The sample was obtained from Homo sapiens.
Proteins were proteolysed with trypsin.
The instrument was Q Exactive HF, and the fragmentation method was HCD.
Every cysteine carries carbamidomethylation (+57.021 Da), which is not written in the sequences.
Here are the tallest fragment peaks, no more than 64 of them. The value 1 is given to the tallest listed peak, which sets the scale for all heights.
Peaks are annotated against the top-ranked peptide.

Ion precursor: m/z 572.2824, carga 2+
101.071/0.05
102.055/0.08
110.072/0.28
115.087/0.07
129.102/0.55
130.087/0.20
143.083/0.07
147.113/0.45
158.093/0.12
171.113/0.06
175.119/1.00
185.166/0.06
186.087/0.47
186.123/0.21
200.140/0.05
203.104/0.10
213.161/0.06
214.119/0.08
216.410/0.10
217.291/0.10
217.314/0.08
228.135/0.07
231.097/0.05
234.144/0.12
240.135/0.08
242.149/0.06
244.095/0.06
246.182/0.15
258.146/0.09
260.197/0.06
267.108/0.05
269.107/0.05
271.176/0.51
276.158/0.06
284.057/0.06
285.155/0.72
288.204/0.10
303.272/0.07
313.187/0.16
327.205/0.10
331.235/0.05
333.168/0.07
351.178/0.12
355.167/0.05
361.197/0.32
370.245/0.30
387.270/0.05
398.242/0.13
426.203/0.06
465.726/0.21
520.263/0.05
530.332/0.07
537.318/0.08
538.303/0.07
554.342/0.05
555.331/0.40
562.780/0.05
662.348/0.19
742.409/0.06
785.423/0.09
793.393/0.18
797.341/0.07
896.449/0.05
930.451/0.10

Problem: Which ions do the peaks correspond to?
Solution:
y1 +K	147.113
y2 +S	234.144
y7	662.348
y8 +M	793.393
y9 +H	930.451
y9^2	465.726
b2 +NV	214.119
b3 +H	351.178
b8	797.341
y1-18	129.102
y1-17	130.087
b3-18	333.168
a2	186.123
internal-GNL	285.155
imm H	110.072

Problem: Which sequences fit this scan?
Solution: NVHMSGGNLSK, high

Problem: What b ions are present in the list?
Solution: b2, b3 and b8.

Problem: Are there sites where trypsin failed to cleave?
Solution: No missed sites.